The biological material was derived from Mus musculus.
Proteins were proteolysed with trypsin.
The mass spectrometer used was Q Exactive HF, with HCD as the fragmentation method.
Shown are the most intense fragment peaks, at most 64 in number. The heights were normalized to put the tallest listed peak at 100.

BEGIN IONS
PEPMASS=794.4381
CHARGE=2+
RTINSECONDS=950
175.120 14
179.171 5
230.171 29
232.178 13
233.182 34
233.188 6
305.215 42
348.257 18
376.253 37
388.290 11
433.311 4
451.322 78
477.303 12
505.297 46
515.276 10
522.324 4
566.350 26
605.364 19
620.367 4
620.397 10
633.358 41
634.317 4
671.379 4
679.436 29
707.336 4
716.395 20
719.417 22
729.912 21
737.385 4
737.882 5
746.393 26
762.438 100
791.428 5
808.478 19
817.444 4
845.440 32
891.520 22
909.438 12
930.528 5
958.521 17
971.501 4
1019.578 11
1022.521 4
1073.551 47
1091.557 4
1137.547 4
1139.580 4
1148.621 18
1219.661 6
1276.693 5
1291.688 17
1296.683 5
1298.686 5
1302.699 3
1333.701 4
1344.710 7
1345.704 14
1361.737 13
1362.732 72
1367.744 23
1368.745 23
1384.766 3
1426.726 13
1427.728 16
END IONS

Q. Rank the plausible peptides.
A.
* (+304.21)-AEQM(+15.99)ELDK(+304.21) [99%]

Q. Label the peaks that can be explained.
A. y1 at 451.322, y2 at 566.350, y3 at 679.436, y4 at 808.478, b1 at 376.253, b2 at 505.297, b3 at 633.358, b5 at 909.438, b6 at 1022.521, b7 at 1137.547, y1-H2O at 433.311, y5-CH4SO at 891.520, y6-CH4SO at 1019.578, y7-CH4SO at 1148.621, b4-CH4SO at 716.395, b5-CH4SO at 845.440, b6-CH4SO at 958.521, b7-CH4SO at 1073.551, a1 at 348.257, a2 at 477.303, a3 at 605.364, precursor-CH4SO++ at 762.438, tag ion at 305.215

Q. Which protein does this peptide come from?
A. Collagen alpha-5(VI) chain (Col6a5, A6H584), residues 457 to 464.

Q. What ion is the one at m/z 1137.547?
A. You are looking at b7 at m/z 1137.547, which corresponds to the first 7 residues (AEQMELD), charge 1+.